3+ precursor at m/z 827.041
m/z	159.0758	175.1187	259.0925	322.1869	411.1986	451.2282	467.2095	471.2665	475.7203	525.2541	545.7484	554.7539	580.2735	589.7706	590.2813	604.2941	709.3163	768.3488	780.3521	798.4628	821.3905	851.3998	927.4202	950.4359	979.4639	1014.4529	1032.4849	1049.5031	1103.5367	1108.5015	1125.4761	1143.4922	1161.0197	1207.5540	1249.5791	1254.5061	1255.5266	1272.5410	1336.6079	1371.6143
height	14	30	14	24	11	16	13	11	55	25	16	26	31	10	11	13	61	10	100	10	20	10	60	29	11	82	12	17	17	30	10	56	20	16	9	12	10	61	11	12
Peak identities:
y1 +R: 175.1187
y2 +F: 322.1869
y3 +E: 451.2282
y4 +E: 580.2735
y5 +E: 709.3163
y6 +A: 780.3521
y7 +F: 927.4202
y8 +S: 1014.4529
y9 +E: 1143.4922
y10 +E: 1272.5410
y11 +V: 1371.6143
y19²⁺: 1161.0197
b2 +SA: 159.0758
b8: 851.3998
b9 +Q: 979.4639
b10 +E: 1108.5015
b10²⁺: 554.7539
b11²⁺ +V: 604.2941
b12 +E: 1336.6079
y9-H2O: 1125.4761
y10-NH3: 1255.5266
b10-H2O²⁺: 545.7484
internal EE: 259.0925
What it could be:
- SAPLSH[+57.0215]NSQEVEESFAEEEFR - 0.65
Neutral mass: 2478.101 Da

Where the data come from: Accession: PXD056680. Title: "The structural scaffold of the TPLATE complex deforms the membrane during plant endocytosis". Organism(s): Arabidopsis thaliana. Enzymatic digestion was performed using trypsin.